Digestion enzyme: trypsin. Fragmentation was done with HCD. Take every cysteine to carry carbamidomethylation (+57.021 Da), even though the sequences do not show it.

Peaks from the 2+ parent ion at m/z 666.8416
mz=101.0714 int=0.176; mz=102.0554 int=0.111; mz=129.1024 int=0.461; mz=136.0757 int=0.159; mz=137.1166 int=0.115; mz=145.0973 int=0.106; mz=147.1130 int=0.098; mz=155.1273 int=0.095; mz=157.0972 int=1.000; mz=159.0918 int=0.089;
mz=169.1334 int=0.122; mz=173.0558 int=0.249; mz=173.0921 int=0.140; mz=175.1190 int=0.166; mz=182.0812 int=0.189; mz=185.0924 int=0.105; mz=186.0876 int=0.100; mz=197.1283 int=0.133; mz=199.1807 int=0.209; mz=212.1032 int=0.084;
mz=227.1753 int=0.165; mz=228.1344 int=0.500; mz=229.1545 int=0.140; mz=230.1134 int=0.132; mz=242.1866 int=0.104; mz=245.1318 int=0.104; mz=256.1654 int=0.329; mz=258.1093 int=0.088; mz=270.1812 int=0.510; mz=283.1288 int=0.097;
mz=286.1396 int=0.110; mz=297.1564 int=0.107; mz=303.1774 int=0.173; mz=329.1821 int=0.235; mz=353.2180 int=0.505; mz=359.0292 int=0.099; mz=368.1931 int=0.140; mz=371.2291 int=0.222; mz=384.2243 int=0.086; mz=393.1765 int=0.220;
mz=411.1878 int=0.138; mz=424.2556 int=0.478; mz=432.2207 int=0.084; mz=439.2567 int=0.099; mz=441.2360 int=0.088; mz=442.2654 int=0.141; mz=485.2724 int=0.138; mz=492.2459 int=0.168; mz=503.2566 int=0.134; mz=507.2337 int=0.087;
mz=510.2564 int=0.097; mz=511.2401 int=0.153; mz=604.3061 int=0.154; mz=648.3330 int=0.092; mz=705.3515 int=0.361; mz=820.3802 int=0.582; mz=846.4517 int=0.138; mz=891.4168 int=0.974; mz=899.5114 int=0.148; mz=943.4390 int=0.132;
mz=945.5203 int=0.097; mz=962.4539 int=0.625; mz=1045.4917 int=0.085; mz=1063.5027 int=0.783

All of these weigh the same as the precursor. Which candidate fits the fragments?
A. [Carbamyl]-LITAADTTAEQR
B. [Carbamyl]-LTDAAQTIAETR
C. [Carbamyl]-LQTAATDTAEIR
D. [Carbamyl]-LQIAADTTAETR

Answer: A ([Carbamyl]-LITAADTTAEQR). Totals of matched b and y ions: 14 for A, 2 for B, 3 for C and 2 for D.

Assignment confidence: almost certain
Assignments: 157.0972: b1, 891.4168: y8, 1063.5027: y10, 962.4539: y9, 820.3802: y7, 270.1812: b2, 353.2180: b3-H2O, 424.2556: b4-H2O, 129.1024: a1, 705.3515: y6, 371.2291: b3, 101.0714: imm Q, 303.1774: y2, 175.1190: y1, 604.3061: y5, 442.2654: b4, 173.0921: internal TA, 503.2566: y4, 230.1134: internal EQ-CO, 102.0554: imm E, 145.0973: internal TA-CO, 242.1866: a2, 258.1093: internal EQ, 1045.4917: y10-H2O, 432.2207: y3